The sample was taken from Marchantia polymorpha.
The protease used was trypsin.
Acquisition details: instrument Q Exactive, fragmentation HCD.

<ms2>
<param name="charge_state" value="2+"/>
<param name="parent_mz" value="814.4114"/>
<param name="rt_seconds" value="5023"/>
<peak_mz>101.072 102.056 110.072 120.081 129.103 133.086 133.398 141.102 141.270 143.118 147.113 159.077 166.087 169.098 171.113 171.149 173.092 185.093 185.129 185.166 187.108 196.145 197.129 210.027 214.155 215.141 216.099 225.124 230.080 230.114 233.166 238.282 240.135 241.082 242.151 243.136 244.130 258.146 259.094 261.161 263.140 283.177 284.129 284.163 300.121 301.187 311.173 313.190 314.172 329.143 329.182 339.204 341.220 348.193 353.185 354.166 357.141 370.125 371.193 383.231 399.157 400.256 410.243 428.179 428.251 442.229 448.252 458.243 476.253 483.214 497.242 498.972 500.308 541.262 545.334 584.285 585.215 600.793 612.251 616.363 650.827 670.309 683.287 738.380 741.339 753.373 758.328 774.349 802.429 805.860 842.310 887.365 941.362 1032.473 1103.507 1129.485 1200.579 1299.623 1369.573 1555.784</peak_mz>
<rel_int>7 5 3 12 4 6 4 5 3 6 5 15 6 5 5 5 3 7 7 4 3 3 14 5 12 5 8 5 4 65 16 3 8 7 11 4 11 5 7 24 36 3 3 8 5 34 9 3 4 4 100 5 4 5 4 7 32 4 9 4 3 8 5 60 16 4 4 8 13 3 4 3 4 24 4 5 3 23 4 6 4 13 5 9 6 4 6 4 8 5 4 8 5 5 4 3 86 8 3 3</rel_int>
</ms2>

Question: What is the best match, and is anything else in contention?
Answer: SAAVVPADDGEAGEVLK (99%)

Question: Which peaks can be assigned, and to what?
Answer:
* 102.06 = immonium E
* 129.10 = y1-H2O
* 147.11 = y1
* 159.08 = b2
* 230.11 = b3
* 242.15 = int(AAV)
* 301.19 = a4
* 311.17 = b4-H2O
* 329.18 = b4
* 341.22 = int(AAVV)
* 400.26 = a5
* 410.24 = b5-H2O
* 428.25 = b5
* 545.33 = y5
* 585.22 = int(PADDGE)
* 600.79 = y12^2
* 616.36 = y6
* 802.43 = y8
* 1032.47 = y10
* 1103.51 = y11
* 1200.58 = y12
* 1299.62 = y13

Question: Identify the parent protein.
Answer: Uncharacterized protein (AXG93_1617s1170, A0A176W8E3), residues 1025 to 1041; the same sequence is also encoded elsewhere (other genes: 1).

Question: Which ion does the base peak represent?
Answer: mz=329.182; ion=b4; description=the first 4 residues (SAAV), charge 1+

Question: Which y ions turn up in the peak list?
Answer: y1, y5, y6, y8, y10, y11, y12 and y13.

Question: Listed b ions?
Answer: b2, b3, b4 and b5.